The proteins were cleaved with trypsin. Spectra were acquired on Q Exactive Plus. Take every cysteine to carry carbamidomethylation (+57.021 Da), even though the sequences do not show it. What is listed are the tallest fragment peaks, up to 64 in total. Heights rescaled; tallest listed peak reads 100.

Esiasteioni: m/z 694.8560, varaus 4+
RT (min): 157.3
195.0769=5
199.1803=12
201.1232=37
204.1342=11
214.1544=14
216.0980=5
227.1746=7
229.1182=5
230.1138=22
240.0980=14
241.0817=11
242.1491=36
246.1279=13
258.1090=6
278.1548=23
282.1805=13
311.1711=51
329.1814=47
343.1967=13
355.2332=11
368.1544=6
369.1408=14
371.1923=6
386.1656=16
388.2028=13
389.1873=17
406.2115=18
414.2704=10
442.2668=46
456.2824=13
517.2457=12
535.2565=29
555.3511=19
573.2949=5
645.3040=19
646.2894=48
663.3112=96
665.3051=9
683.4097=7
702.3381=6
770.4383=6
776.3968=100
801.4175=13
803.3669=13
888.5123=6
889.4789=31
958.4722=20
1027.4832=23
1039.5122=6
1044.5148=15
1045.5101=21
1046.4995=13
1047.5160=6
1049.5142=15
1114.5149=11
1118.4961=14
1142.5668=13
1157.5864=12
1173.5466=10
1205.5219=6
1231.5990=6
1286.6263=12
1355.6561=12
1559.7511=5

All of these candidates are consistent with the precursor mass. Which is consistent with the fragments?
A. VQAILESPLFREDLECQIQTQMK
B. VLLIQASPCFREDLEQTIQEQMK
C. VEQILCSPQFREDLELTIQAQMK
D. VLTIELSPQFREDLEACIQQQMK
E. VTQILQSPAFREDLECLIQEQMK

VTQILQSPAFREDLECLIQEQMK, choice E.

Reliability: almost certain
Peaks accounted for: internal IL-28 = 199.1803 | b2 = 201.1232 | internal QI-28 = 214.1544 | internal QS = 216.0980 | internal IL = 227.1746 | internal DL = 229.1182 | internal TQ = 230.1138 | internal QE-18 = 240.0980 | internal QI = 242.1491 | internal QE = 258.1090 | y2 = 278.1548 | b3-18 = 311.1711 | b3 = 329.1814 | internal TQI = 343.1967 | internal QIL = 355.2332 | internal QEQ-18 = 368.1544 | internal IQE = 371.1923 | internal QEQ = 386.1656 | y3-18 = 388.2028 | y3-17 = 389.1873 | y3 = 406.2115 | a4 = 414.2704 | b4 = 442.2668 | internal TQIL = 456.2824 | y4-18 = 517.2457 | y4 = 535.2565 | b5 = 555.3511 | y5-18 = 645.3040 | y5-17 = 646.2894 | y5 = 663.3112 | b6 = 683.4097 | b7 = 770.4383 | y6 = 776.3968 | y7 = 889.4789 | y17^2+ = 1047.5160 | y8 = 1049.5142